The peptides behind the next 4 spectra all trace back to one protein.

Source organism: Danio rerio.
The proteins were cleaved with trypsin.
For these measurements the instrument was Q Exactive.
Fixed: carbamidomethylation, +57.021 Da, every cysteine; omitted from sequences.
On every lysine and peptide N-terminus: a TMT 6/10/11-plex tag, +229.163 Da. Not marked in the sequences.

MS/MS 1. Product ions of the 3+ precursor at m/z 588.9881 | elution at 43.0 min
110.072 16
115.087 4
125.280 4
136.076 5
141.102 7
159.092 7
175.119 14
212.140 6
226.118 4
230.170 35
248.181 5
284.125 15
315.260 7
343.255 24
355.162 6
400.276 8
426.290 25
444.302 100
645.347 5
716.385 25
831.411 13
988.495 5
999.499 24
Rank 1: LTPPQPADAWQGVR
Confidence: 0.99
Matched peaks: 444.302 [b2], 230.170 [whole tag], 426.290 [b2-H2O], 716.385 [y6], 999.499 [y9], 343.255 [b1], 284.125 [int PAD], 175.119 [y1], 831.411 [y7], 315.260 [a1], 159.092 [W immonium], 355.162 [int PADA], 645.347 [y5], 226.118 [int PQ]

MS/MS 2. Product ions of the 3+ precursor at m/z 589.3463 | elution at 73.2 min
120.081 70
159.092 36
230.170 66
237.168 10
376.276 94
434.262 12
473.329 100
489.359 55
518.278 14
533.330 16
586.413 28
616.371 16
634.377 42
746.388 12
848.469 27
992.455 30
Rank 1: FGVTVDGQFLPK
Confidence: 0.99
Matched peaks: 473.329 [y2], 376.276 [y1], 120.081 [F immonium], 230.170 [whole tag], 634.377 [b4], 586.413 [y3], 848.469 [b6], 616.371 [b4-H2O], 533.330 [b3], 434.262 [b2], 237.168 [y2^2]

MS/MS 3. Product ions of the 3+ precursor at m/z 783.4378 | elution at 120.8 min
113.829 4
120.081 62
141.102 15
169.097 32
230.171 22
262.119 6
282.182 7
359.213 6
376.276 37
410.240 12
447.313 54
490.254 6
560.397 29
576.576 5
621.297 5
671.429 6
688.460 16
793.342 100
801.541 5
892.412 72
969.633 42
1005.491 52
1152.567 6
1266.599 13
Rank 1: EMMGDVLFNIPALQLAK
Confidence: 0.99
Matched peaks: 793.342 [b5], 892.412 [b6], 120.081 [F immonium], 447.313 [y2], 1005.491 [b7], 969.633 [y7], 376.276 [y1], 169.097 [int PA], 560.397 [y3], 230.171 [whole tag], 688.460 [y4], 141.102 [int PA-CO], 1266.599 [b9], 410.240 [int PALQ], 282.182 [int IPA], 490.254 [b2], 359.213 [b1], 1152.567 [b8], 262.119 [int FN], 671.429 [y4-NH3], 621.297 [b3], 801.541 [y5]

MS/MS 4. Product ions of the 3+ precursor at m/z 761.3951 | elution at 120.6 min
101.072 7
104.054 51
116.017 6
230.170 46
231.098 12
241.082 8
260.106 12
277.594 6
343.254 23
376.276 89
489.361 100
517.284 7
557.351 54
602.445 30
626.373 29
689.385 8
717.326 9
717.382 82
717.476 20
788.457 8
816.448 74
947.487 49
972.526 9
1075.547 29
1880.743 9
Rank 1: IVDCVMQMTEEDILK
Confidence: 0.99
Matched peaks: 489.361 [y2], 376.276 [y1], 717.382 [b4], 816.448 [b5], 557.351 [b3], 104.054 [M immonium], 947.487 [b6], 230.170 [whole tag], 602.445 [y3], 1075.547 [b7], 343.254 [b1], 717.476 [y4], 260.106 [int CV], 231.098 [int TE], 689.385 [a4], 788.457 [a5], 101.072 [Q immonium]

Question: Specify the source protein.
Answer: Uncharacterized protein ces2b (ces2b, A0A8M9PZ17).